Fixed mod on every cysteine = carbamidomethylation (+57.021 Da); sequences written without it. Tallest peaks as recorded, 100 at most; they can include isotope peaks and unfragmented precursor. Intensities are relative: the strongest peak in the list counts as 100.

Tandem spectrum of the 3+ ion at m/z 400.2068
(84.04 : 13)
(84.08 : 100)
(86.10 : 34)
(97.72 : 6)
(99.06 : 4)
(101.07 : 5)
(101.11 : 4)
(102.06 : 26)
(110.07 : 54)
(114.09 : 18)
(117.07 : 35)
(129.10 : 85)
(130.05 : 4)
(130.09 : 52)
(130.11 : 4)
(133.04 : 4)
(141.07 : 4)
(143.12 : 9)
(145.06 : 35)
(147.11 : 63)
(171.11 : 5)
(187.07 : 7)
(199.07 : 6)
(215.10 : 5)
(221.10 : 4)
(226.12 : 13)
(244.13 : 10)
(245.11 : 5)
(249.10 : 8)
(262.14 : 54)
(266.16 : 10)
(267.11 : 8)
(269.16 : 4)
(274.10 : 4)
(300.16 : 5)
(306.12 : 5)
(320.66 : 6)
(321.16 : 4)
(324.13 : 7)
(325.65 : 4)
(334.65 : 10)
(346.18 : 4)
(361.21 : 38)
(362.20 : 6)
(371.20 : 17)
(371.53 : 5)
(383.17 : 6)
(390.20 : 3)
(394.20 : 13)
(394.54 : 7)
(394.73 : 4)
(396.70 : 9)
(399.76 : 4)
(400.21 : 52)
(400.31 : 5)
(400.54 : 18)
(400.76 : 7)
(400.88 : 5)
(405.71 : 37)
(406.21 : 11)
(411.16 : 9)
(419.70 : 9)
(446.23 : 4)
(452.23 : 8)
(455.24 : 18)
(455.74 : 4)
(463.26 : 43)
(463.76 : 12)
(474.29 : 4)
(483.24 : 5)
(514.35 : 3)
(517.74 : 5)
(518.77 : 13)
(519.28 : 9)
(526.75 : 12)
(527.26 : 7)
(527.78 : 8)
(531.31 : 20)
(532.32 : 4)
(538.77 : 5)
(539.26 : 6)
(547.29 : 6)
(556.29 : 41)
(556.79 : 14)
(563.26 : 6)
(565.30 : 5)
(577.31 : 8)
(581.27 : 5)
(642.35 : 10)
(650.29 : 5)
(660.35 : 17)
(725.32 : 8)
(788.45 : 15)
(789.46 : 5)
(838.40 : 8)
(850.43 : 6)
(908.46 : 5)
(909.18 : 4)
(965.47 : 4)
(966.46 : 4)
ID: SGEHKEGIVDK
How sure: firm, 99%
Monoisotopic mass: 1197.5990 Da; Error: -0.3 ppm; Matched intensity: 81%; Backbone bonds with an ion: 10 of 10; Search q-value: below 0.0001; Protein: Dehydrin HIRD11 (HIRD11, Q9SLJ2); Protein's organism: Arabidopsis thaliana; Residues whose order the peaks leave open: none
Annotation: [(84.08, "K-NH3 immonium"), (129.10, "y1-H2O"), (147.11, "y1"), (262.14, "y2"), (110.07, "H immonium"), (130.09, "y1-NH3"), (400.21, "p^3+"), (463.26, "y8^2+"), (556.29, "y10^2+"), (361.21, "y3"), (117.07, "a2"), (145.06, "b2"), (86.10, "L/I immonium"), (102.06, "E immonium"), (531.31, "y5"), (400.54, "p^3+ M+1"), (660.35, "y6"), (371.20, "y10^3+"), (788.45, "y7"), (556.79, "y10^2+ M+1"), (84.04, "E-H2O immonium"), (394.20, "p-H2O^3+"), (518.77, "y9-H2O^2+"), (463.76, "y8^2+ M+1"), (526.75, "b10^2+"), (266.16, "y5^2+"), (244.13, "y2-H2O"), (334.65, "b6^2+"), (642.35, "y6-H2O"), (411.16, "b4"), (519.28, "y9-H2O^2+ M+1"), (143.12, "int(GI-CO)"), (419.70, "b8^2+"), (452.23, "int(GEHK)"), (725.32, "b7"), (267.11, "int(EH)"), (249.10, "int(EH-H2O)"), (527.78, "y9^2+"), (838.40, "b8"), (527.26, "b10^2+ M+1"), (324.13, "int(GEH)"), (394.54, "p-H2O^3+ M+1"), (187.07, "int(GE)"), (539.26, "b5"), (547.29, "y10-H2O^2+"), (383.17, "a4"), (400.88, "p^3+ M+2"), (245.11, "y2-NH3"), (371.53, "y10^3+ M+1"), (517.74, "b10-H2O^2+"), (215.10, "int(VD)"), (171.11, "int(GI)"), (650.29, "b6-H2O"), (789.46, "y7 M+1"), (274.10, "b3"), (325.65, "b6-H2O^2+"), (394.73, "y7^2+"), (130.11, "y1-H2O M+1"), (474.29, "y4"), (532.32, "y5 M+1"), (101.11, "K immonium")]

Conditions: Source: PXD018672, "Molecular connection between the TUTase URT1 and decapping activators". The material is from Arabidopsis thaliana. Arabidopsis plants expressing tagged URT1 or a mutant form (m1URT1) were used for immunoprecipitation with formaldehyde crosslinking, followed by LC-MS/MS to find URT1 interacting proteins. Tagged-URT1 pull-downs were compared with control pull-downs from Col-0 or GFP-only plants. Anti-myc or anti-GFP magnetic bead IP from flower extracts, formaldehyde crosslinking in some; trypsin digestion; nanoLC-MS/MS on Q Exactive+ or TripleTOF 5600; spectral count quantification. The peptides result from digestion with trypsin.